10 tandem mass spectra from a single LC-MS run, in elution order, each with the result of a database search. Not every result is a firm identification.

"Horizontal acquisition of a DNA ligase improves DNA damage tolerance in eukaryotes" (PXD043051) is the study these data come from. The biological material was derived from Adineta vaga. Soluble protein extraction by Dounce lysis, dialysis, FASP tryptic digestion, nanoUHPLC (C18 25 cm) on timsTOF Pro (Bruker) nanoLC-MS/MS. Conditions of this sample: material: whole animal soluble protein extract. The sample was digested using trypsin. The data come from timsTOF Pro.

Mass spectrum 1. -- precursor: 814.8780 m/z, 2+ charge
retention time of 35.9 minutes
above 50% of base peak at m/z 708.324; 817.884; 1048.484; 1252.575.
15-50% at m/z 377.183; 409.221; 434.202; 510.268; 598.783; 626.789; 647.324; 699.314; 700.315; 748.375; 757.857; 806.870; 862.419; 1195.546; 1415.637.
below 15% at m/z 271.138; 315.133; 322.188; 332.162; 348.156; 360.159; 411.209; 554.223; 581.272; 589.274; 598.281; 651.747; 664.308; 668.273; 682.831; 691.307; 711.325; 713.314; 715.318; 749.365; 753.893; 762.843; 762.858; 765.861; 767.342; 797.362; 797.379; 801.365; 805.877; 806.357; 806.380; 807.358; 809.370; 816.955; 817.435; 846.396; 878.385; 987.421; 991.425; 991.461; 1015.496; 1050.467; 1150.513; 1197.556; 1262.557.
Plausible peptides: no confident match

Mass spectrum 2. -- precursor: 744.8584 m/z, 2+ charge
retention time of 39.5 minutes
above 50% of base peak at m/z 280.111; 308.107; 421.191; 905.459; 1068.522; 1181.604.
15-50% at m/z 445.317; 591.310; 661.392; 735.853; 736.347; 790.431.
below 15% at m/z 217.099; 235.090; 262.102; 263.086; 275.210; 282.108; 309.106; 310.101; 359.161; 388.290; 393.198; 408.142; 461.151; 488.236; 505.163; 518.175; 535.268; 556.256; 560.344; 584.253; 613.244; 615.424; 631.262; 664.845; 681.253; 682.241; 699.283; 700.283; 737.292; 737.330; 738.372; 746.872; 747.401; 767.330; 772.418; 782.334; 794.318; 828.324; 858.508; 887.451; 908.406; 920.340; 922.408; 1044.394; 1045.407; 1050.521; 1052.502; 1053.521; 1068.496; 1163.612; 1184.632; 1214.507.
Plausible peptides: no peptide assigned

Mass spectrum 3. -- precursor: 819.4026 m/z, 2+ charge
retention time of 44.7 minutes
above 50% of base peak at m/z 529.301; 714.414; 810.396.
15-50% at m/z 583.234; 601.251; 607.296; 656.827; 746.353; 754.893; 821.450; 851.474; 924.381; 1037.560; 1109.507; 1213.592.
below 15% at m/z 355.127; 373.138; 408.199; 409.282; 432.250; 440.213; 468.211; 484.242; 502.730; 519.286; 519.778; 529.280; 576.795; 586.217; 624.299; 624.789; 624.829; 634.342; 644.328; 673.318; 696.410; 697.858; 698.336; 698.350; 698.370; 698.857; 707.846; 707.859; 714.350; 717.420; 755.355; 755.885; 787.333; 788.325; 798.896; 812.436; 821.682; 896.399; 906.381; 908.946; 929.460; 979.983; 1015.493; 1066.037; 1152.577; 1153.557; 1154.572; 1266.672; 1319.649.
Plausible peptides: {"ENELDWHGKPLGDK": "very high"}
Labelled peaks:
y_5+	529.301
p-H2O++	810.396
y_7+	714.414
y_8+	851.474
y_9+	1037.560
b_5+	601.251
b_13++	746.353
b_7+	924.381
b_9+	1109.507
y_13++	754.893
b_5-H2O+	583.234
y_10+	1152.577
b_6+	787.333
b_3-H2O+	355.127
y_10++	576.795
b_4-H2O+	468.211
y_9++	519.286
b_3+	373.138
y_12++	697.858
y_4+	432.250
y_7-H2O+	696.410
b_7-H2O+	906.381
b_11+	1319.649
y_11-NH3++	624.829
a_7+	896.399

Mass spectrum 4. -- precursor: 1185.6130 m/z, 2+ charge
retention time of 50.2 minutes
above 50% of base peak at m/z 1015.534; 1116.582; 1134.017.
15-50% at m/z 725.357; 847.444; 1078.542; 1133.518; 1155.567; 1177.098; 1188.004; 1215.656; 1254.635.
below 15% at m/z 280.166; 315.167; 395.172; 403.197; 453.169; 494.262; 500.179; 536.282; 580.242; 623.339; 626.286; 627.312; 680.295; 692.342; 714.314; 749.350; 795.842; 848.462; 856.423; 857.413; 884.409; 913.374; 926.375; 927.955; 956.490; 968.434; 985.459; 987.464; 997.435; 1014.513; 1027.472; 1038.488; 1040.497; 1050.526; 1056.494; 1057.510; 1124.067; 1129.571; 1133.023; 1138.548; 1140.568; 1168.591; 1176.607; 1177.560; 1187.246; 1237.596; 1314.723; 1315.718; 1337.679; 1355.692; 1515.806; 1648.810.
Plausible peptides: unassigned

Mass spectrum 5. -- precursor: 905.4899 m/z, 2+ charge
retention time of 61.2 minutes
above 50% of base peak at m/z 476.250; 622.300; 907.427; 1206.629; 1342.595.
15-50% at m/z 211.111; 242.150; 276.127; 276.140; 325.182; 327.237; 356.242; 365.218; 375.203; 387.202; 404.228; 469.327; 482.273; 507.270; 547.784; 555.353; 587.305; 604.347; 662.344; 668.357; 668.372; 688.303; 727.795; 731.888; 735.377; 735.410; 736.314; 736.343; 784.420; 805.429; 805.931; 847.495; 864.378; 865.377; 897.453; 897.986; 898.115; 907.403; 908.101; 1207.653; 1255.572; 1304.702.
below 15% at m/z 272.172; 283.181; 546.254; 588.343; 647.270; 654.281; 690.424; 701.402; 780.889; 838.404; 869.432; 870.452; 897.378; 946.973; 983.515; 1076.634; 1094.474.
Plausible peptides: {"TVFQKPQFVIDGFQR": "very high"}
Labelled peaks:
y_10+	1206.629
y_5+	622.300
b_4+	476.250
y_4+	507.270
y_13++ iso1	805.931
b_5+	604.347
y_6+	735.377
y_12++	731.888
y_13++	805.429
int. VFQ	375.203
int. QKPQ	482.273
int. FQK	404.228
b_6+	701.402

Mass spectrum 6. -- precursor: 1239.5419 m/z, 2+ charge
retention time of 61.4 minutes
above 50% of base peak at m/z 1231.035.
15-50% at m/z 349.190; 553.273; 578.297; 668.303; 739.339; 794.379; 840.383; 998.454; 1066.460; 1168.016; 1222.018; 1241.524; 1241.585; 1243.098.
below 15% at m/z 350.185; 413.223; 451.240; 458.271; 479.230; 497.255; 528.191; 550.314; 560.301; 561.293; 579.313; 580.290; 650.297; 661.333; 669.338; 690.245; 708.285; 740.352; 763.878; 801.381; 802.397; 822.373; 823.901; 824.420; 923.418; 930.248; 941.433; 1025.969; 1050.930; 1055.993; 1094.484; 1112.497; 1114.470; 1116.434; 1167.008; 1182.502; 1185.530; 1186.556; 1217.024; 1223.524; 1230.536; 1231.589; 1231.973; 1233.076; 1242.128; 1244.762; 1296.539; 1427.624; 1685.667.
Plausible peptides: {"TFVMVTDEEEN(deam)ADGKTADGFSGR at M+1": "low"}
Labelled peaks:
p-NH3++ iso1	1231.035
b_5+	578.297
b_7+	794.379
b_8+	923.418
b_4+	479.230
b_11+	1296.539
b_21-H2O++	1114.470
a_4+	451.240
p-NH3++	1230.536
b_6-H2O+	661.333

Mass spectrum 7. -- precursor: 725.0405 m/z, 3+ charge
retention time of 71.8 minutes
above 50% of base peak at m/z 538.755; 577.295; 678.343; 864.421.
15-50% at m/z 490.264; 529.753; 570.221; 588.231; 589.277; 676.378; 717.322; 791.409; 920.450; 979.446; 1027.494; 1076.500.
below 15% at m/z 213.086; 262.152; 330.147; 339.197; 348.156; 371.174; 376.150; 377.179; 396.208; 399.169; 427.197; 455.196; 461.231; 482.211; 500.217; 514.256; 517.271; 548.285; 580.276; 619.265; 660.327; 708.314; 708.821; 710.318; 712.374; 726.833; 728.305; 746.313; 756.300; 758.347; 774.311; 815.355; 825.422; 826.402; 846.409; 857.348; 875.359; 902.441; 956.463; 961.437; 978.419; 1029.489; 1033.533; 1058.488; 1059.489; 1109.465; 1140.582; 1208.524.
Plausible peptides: {"DREIVHNYLLDLLEKHK with a calcium ion in place of two protons (+37.947 Da) (unlocalised)": "low"}
Labelled peaks:
b_7+	864.421
b_8+	1027.494
y_7+	920.450
y_8+	1033.533
b_9+	1140.582
y_8++	517.271
y_4-H2O++	262.152
b_4+	514.256
y_11++	712.374
b_7-H2O+	846.409
y_7-H2O+	902.441

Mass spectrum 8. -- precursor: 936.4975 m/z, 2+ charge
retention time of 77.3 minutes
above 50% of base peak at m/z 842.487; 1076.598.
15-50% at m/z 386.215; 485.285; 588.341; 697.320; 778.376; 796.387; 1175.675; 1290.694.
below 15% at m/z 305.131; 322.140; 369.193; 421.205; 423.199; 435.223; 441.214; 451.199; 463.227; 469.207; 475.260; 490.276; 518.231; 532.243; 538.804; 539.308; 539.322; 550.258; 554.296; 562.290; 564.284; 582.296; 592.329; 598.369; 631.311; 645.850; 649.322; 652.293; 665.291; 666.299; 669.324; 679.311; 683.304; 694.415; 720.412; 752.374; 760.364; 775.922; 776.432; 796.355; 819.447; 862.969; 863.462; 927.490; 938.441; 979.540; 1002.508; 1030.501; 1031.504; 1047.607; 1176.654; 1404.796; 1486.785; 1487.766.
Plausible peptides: no confident match

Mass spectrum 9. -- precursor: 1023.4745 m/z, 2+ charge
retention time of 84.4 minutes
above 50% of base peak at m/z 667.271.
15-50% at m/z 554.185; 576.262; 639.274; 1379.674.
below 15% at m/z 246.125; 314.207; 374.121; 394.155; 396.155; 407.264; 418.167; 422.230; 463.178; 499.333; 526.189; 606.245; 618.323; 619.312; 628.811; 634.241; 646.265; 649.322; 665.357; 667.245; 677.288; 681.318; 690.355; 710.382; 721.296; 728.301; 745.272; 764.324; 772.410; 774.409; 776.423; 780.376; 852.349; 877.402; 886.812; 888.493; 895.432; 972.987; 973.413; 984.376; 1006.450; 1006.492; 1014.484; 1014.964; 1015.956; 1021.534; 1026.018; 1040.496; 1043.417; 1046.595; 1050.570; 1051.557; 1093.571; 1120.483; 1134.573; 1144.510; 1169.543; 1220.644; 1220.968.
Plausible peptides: {"C(pyrocam)IHC(cam)IPIEPYDEEFLK": "moderate"}
Labelled peaks:
b_5+	667.271
b_4+	554.185
y_11+	1379.674
y_9-H2O++	576.262
a_5+	639.274
b_8+	1006.450
b_3+	394.155
a_4+	526.189
y_8+	1040.496
y_5+	665.357
b_7+	877.402
p-H2O++	1014.484
y_14++	895.432
y_3+	407.264
b_6+	764.324
int. PYDEE	634.241
int. DEE	374.121
y_9+	1169.543
y_6+	780.376
p-NH3++	1014.964

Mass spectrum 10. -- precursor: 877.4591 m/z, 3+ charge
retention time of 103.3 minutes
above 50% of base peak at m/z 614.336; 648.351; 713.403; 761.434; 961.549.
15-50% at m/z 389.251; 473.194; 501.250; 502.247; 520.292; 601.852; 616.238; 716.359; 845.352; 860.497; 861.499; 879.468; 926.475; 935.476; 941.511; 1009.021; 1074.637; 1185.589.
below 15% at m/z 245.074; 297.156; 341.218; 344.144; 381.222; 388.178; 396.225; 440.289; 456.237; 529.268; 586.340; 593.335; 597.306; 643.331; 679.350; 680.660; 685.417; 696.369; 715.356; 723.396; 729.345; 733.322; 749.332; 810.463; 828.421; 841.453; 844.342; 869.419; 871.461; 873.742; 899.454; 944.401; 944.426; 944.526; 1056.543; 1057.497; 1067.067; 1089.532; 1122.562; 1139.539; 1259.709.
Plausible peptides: unknown